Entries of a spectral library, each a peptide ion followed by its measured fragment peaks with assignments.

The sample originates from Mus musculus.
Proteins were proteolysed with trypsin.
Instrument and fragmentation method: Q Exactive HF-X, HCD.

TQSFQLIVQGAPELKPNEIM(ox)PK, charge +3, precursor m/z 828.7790
mz 101.0714 intens 5 Imm-Q
mz 102.0555 intens 7 Imm-E
mz 119.0818 intens 13
mz 120.0808 intens 4 Imm-F
mz 129.1024 intens 5 y1-H2O
mz 136.0760 intens 4
mz 173.0925 intens 9
mz 175.1194 intens 8
mz 183.1494 intens 3
mz 195.0765 intens 6
mz 197.1284 intens 4
mz 199.1808 intens 3
mz 201.0874 intens 9
mz 203.0666 intens 6
mz 213.0872 intens 3 b2-NH3
mz 215.6785 intens 3
mz 227.1037 intens 4
mz 227.1763 intens 3
mz 230.1139 intens 24 b2
mz 231.0952 intens 3
mz 242.1502 intens 10
mz 244.1657 intens 8 y2
mz 288.2030 intens 13
mz 289.1614 intens 8
mz 298.1402 intens 40
mz 316.1505 intens 36
mz 317.1496 intens 12 b3
mz 355.2354 intens 3
mz 357.1758 intens 4
mz 363.1662 intens 5
mz 392.1808 intens 3
mz 403.2293 intens 3
mz 429.2349 intens 14
mz 446.2031 intens 4 b4-H2O
mz 470.7465 intens 7
mz 471.2479 intens 7
mz 476.2502 intens 6
mz 510.7642 intens 6
mz 515.2576 intens 11
mz 519.2728 intens 90
mz 519.7742 intens 100
mz 549.7667 intens 6
mz 550.2682 intens 9
mz 605.7672 intens 3
mz 614.2812 intens 4
mz 614.7794 intens 5
mz 616.3044 intens 5 y5-NH3
mz 650.3076 intens 3
mz 651.3134 intens 8
mz 656.3545 intens 8 y11++
mz 671.3087 intens 4
mz 720.3835 intens 6 y13++
mz 730.3483 intens 10 y6-NH3
mz 749.3879 intens 3
mz 775.9017 intens 4 y14-NH3++
mz 784.4111 intens 5 y14++
mz 798.3817 intens 9
mz 800.4012 intens 3
mz 833.9468 intens 12 y15++
mz 842.3281 intens 4
mz 844.4300 intens 13 y7
mz 847.3959 intens 3
mz 890.4883 intens 9 y16++
mz 902.4105 intens 5
mz 903.4105 intens 5
mz 920.4448 intens 5
mz 940.4850 intens 18
mz 947.0350 intens 6 y17++
mz 984.4440 intens 13
mz 985.4488 intens 13
mz 989.3980 intens 5
mz 1011.0643 intens 4 y18++
mz 1016.4926 intens 4
mz 1020.5151 intens 3
mz 1035.4730 intens 7
mz 1037.5377 intens 36
mz 1038.5404 intens 39
mz 1096.6317 intens 3
mz 1099.4810 intens 20
mz 1100.4779 intens 22
mz 1102.4841 intens 10
mz 1103.4889 intens 12
mz 1128.1172 intens 6 y20++
mz 1163.5321 intens 6
mz 1166.5504 intens 5
mz 1210.5111 intens 6
mz 1215.5685 intens 6
mz 1216.5704 intens 8
mz 1227.5365 intens 14
mz 1228.5376 intens 20
mz 1247.7010 intens 3 y11-CH4SO
mz 1268.6409 intens 3
mz 1299.6073 intens 5
mz 1311.6982 intens 9 y11
mz 1341.6206 intens 5
mz 1427.6512 intens 3
mz 1428.6525 intens 6
mz 1439.7489 intens 3 y13
mz 1445.6571 intens 3
mz 1446.6643 intens 7
ID confidence: high, 99%

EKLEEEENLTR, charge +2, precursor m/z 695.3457
mz 101.0714 intens 7
mz 110.0716 intens 8
mz 129.0662 intens 2
mz 129.1024 intens 91
mz 131.0816 intens 100
mz 157.0971 intens 16
mz 159.0765 intens 60
mz 159.0899 intens 3
mz 171.0765 intens 4
mz 175.1192 intens 17 y1
mz 198.0877 intens 3
mz 215.1037 intens 2
mz 216.0981 intens 72
mz 222.1240 intens 4
mz 228.1351 intens 2
mz 231.0621 intens 3
mz 240.1343 intens 27 b2-H2O
mz 244.0926 intens 4
mz 248.0877 intens 2
mz 258.1086 intens 3
mz 258.1451 intens 5 b2
mz 269.1614 intens 2
mz 272.1244 intens 9
mz 276.1677 intens 3 y2
mz 287.1714 intens 35
mz 288.2048 intens 4
mz 315.1667 intens 9
mz 335.2079 intens 3
mz 353.2195 intens 5 b3-H2O
mz 359.1193 intens 5
mz 371.2295 intens 9 b3
mz 387.1497 intens 3
mz 402.2457 intens 11
mz 482.2621 intens 3 b4-H2O
mz 488.1625 intens 4
mz 491.7567 intens 10
mz 500.2708 intens 2 b4
mz 503.2916 intens 4 y4
mz 531.2878 intens 11
mz 583.3567 intens 2
mz 584.7982 intens 8
mz 590.5999 intens 4
mz 590.9355 intens 2
mz 602.2083 intens 2
mz 623.9586 intens 2
mz 630.8259 intens 6 y10++
mz 632.3364 intens 7 y5
mz 633.3154 intens 4
mz 636.9586 intens 2
mz 641.8177 intens 16
mz 642.6303 intens 3
mz 659.3857 intens 4
mz 669.6431 intens 2
mz 677.3216 intens 3
mz 677.8369 intens 2
mz 678.2714 intens 5
mz 686.3412 intens 19 precursor-H2O++
mz 697.3353 intens 4
mz 697.8379 intens 5
mz 706.3384 intens 15
mz 716.4045 intens 30
mz 719.3738 intens 4
mz 752.8569 intens 3
mz 753.8431 intens 3
mz 761.3735 intens 15 y6
mz 761.8586 intens 27
mz 770.3701 intens 20
mz 788.2845 intens 2
mz 810.3599 intens 2
mz 819.3728 intens 5
mz 827.4317 intens 2
mz 827.8826 intens 34
mz 830.4072 intens 2
mz 845.4484 intens 25
mz 847.4413 intens 4
mz 867.8816 intens 3
mz 868.3742 intens 5
mz 876.3909 intens 9
mz 876.8865 intens 20
mz 885.3953 intens 97
mz 890.4184 intens 14 y7
mz 890.8934 intens 2
mz 925.3379 intens 4
mz 934.9335 intens 9
mz 946.4307 intens 3
mz 954.4381 intens 5
mz 954.9308 intens 10
mz 963.4415 intens 49
mz 965.4669 intens 2
mz 975.4765 intens 2
mz 982.5052 intens 28
mz 999.4631 intens 2
mz 1019.4661 intens 17 y8
mz 1054.3928 intens 4
mz 1081.4382 intens 3
mz 1132.5487 intens 22 y9
mz 1168.5875 intens 8
mz 1210.4755 intens 2
mz 1282.6344 intens 6
mz 1411.6753 intens 3
ID confidence: high, 99%

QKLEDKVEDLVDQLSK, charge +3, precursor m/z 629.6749
mz 101.0714 intens 12 a1
mz 102.0555 intens 9 Imm-E
mz 104.0531 intens 8
mz 110.0717 intens 18
mz 115.0874 intens 6
mz 120.0809 intens 21 b2-H2O++
mz 129.1024 intens 85 y1-H2O
mz 130.0865 intens 13 y1-NH3
mz 136.0757 intens 23
mz 143.1182 intens 5
mz 147.1131 intens 39 y1
mz 159.0920 intens 6
mz 173.0928 intens 5
mz 173.1292 intens 7 internal LS-CO
mz 175.1187 intens 11
mz 183.1497 intens 6
mz 185.1652 intens 17 internal LV-CO
mz 199.1808 intens 9
mz 201.1233 intens 13 internal LS
mz 204.1341 intens 9
mz 211.1443 intens 5
mz 213.1601 intens 10 internal LV
mz 214.1196 intens 5
mz 215.1393 intens 8 internal LE-CO
mz 222.1242 intens 5
mz 223.1569 intens 7
mz 229.1192 intens 7 internal VE
mz 234.1450 intens 20 y2
mz 239.1503 intens 19 b2-H2O
mz 240.1342 intens 27 b2-NH3
mz 242.1872 intens 5 internal KL
mz 243.1352 intens 6 internal LE
mz 244.0927 intens 6 internal DQ
mz 244.1311 intens 6 internal DK
mz 251.1024 intens 6
mz 251.1504 intens 9
mz 260.1971 intens 22
mz 303.9278 intens 21
mz 335.2070 intens 5
mz 347.2304 intens 6 y3
mz 353.2181 intens 10 b3-NH3
mz 355.1975 intens 10
mz 357.2222 intens 9
mz 370.1794 intens 35
mz 398.7357 intens 6
mz 403.2334 intens 7
mz 412.2379 intens 14 b7-H2O++
mz 412.7339 intens 6 b7-NH3++
mz 413.1336 intens 6
mz 440.2863 intens 6
mz 450.2678 intens 5
mz 468.2869 intens 19
mz 475.2885 intens 12 y4
mz 477.2548 intens 7 b8-NH3++
mz 483.2622 intens 6
mz 500.3032 intens 5
mz 501.2557 intens 6
mz 529.2397 intens 16
mz 534.2709 intens 7 b9-H2O++
mz 534.7667 intens 13 b9-NH3++
mz 573.3558 intens 6
mz 577.3094 intens 7
mz 581.3665 intens 8
mz 585.3231 intens 6
mz 590.3149 intens 31 y5
mz 596.3056 intens 6 b5-H2O
mz 597.2905 intens 5 b5-NH3
mz 614.3274 intens 6
mz 617.3417 intens 8
mz 617.6658 intens 5
mz 618.0000 intens 8
mz 623.6713 intens 74 precursor-H2O+++
mz 624.0023 intens 100 precursor-NH3+++
mz 624.8750 intens 95
mz 624.9938 intens 6
mz 637.3533 intens 6 y11++
mz 642.3223 intens 12
mz 678.4303 intens 53
mz 681.4189 intens 31
mz 688.0101 intens 6
mz 689.3833 intens 34 y6
mz 694.8683 intens 7 y12++
mz 697.8638 intens 6 b12-H2O++
mz 698.3617 intens 10 b12-NH3++
mz 713.4430 intens 8
mz 716.4138 intens 11
mz 724.3937 intens 6 b6-H2O
mz 725.3845 intens 10 b6-NH3
mz 725.7053 intens 7
mz 749.9510 intens 13
mz 758.7198 intens 9
mz 759.3891 intens 11 y13++
mz 791.5250 intens 11
mz 802.4705 intens 16 y7
mz 815.9341 intens 26 y14++
mz 824.4539 intens 6 b7-NH3
mz 917.4952 intens 23 y8
mz 1046.5363 intens 20 y9
mz 1074.5707 intens 7
mz 1145.6069 intens 7 y10
ID confidence: high, 99%

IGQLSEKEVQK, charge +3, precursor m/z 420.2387
mz 101.0715 intens 11 Imm-Q
mz 102.0555 intens 8 Imm-E
mz 104.0534 intens 10
mz 110.0717 intens 21
mz 115.0873 intens 4
mz 120.0812 intens 22
mz 129.0665 intens 4
mz 129.1024 intens 100 y1-H2O
mz 130.0866 intens 11 y1-NH3
mz 136.0760 intens 10
mz 141.0663 intens 5
mz 143.1181 intens 44 a2
mz 147.1128 intens 17 y1
mz 157.1332 intens 3
mz 159.0924 intens 3
mz 169.0613 intens 6
mz 169.1333 intens 17
mz 170.0610 intens 9
mz 171.1128 intens 14 b2
mz 175.1192 intens 19
mz 183.1144 intens 4
mz 186.0880 intens 24
mz 199.1090 intens 5
mz 201.1230 intens 8
mz 212.1398 intens 3
mz 216.9082 intens 6
mz 216.9342 intens 11
mz 217.0819 intens 4
mz 217.1373 intens 13
mz 229.1187 intens 3
mz 244.1657 intens 5
mz 249.1239 intens 13
mz 250.6328 intens 3
mz 260.1435 intens 7
mz 277.1182 intens 5
mz 288.2035 intens 4
mz 299.1723 intens 6 b3
mz 303.1777 intens 19
mz 303.9393 intens 10
mz 328.8591 intens 10
mz 335.1514 intens 7
mz 341.2195 intens 7
mz 374.2408 intens 4 y3
mz 375.1689 intens 5
mz 379.7343 intens 7
mz 393.8564 intens 3
mz 394.7049 intens 5
mz 423.7231 intens 3
mz 424.2332 intens 4 y7++
mz 435.2715 intens 3
mz 446.1834 intens 8
mz 451.2467 intens 8
mz 456.7355 intens 3
mz 459.2150 intens 6
mz 459.7156 intens 10
mz 463.2083 intens 21
mz 467.7247 intens 23
mz 468.2255 intens 23
mz 473.2489 intens 3
mz 474.6924 intens 3
mz 480.7728 intens 11 y8++
mz 484.2704 intens 4
mz 492.7833 intens 42
mz 495.2443 intens 3
mz 500.2479 intens 3
mz 503.2827 intens 6 y4
mz 508.7601 intens 4
mz 516.8035 intens 5
mz 521.7779 intens 3
mz 524.7436 intens 4
mz 525.2390 intens 3
mz 532.2463 intens 5
mz 533.2424 intens 22
mz 533.7458 intens 41
mz 535.7938 intens 7 y9-H2O++
mz 536.2925 intens 10 y9-NH3++
mz 544.2771 intens 13
mz 544.7903 intens 5
mz 555.7986 intens 4
mz 556.2917 intens 4
mz 557.3190 intens 3
mz 564.3176 intens 3
mz 564.7994 intens 6 y10-NH3++
mz 573.3117 intens 67 y10++
mz 578.2324 intens 7
mz 581.2961 intens 4
mz 603.2778 intens 5
mz 631.3829 intens 3 y5
mz 652.3159 intens 3
mz 660.3075 intens 10
mz 691.3199 intens 9
mz 760.4261 intens 4 y6
mz 774.4159 intens 3
mz 788.3993 intens 3
mz 806.3480 intens 29
mz 847.4553 intens 13 y7
mz 871.4509 intens 4
mz 934.4454 intens 3
mz 960.5385 intens 9 y8
mz 999.5092 intens 3
ID confidence: high, 99%